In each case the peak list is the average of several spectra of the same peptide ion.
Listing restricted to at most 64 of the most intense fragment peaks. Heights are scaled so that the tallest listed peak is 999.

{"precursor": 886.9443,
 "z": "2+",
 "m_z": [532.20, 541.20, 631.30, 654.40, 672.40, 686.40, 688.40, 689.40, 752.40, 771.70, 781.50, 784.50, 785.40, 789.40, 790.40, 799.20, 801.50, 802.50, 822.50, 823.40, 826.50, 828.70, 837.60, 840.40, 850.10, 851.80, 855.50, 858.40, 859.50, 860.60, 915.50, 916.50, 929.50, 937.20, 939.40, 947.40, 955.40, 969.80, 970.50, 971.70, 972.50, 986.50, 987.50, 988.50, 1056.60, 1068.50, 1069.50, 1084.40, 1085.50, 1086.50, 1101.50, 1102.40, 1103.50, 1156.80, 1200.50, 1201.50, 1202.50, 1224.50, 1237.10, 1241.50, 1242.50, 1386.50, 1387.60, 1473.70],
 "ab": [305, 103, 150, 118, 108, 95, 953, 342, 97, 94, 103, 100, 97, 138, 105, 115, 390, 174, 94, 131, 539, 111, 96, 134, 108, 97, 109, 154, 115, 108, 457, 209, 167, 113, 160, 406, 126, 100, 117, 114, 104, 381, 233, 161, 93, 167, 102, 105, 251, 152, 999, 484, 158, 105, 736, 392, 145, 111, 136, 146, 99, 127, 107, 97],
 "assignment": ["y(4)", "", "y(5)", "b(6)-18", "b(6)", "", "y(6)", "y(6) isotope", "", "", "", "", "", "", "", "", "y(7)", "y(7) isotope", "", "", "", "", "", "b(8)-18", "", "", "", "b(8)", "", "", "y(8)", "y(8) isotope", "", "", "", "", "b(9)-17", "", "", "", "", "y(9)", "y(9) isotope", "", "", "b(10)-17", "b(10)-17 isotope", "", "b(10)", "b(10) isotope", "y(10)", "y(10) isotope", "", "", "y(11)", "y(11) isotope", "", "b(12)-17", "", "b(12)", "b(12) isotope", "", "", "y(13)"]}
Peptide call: GEISWVDANLGVDEIR (prob. 99%)
Modifications: none; Calculated monoisotopic mass: 1771.8741 Da; Bonds covered: 9 of 15; Protein: UPF0053 inner membrane protein YoaE (yoaE, P0AEC0); Protein positions: 308-323

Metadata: The specimen is from Escherichia coli. Fragmentation was done with CID. The fragment scans are low resolution (about ±0.5 m/z).